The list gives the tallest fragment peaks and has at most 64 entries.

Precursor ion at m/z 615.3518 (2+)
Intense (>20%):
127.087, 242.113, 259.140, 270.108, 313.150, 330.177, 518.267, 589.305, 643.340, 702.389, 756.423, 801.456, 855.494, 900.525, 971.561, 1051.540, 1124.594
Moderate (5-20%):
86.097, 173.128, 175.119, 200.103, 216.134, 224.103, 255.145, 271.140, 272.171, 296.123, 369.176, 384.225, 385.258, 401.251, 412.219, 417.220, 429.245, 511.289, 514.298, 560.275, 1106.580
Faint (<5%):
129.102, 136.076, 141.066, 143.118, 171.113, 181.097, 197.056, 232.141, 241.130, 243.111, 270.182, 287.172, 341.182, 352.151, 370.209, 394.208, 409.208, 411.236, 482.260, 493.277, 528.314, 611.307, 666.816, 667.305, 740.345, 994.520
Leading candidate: SK(carb)AVVLATGGAGR
How sure: probable, 90%
Chemical formula: C51H92N18O17; Calculated monoisotopic mass: 1228.6888 Da; Bonds covered: 9 of 12
Peaks accounted for: immonium L/I = 86.10, internal-AV-CO = 143.12, internal-AV = 171.11, y1 = 175.12, y2 = 232.14, b2-H2O = 241.13, b2-NH3 = 242.11, b2 = 259.14, internal-AVV = 270.18, b3-NH3 = 313.15, b3 = 330.18, a4 = 401.25, b4-H2O = 411.24, b4-NH3 = 412.22, y5 = 417.22, b4 = 429.25, b5-NH3 = 511.29, y6 = 518.27, b5 = 528.31, y7 = 589.31, y8 = 702.39, y9 = 801.46, y10 = 900.53, y11 = 971.56

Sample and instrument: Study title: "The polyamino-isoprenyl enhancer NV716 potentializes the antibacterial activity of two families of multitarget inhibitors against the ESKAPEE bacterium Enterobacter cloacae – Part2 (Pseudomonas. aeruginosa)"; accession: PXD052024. In terms of species, the sample is from Pseudomonas aeruginosa BWHPSA046. Sample conditions: strain: PAO1; material: total cell lysate; extract: streptavidin enrichment of desthiobiotin-clicked proteins. The proteins had been digested by trypsin. Analysis was carried out on Q Exactive Plus. Peaks come from MaxQuant's processed lists, in which most multiply charged fragments are given as 1+.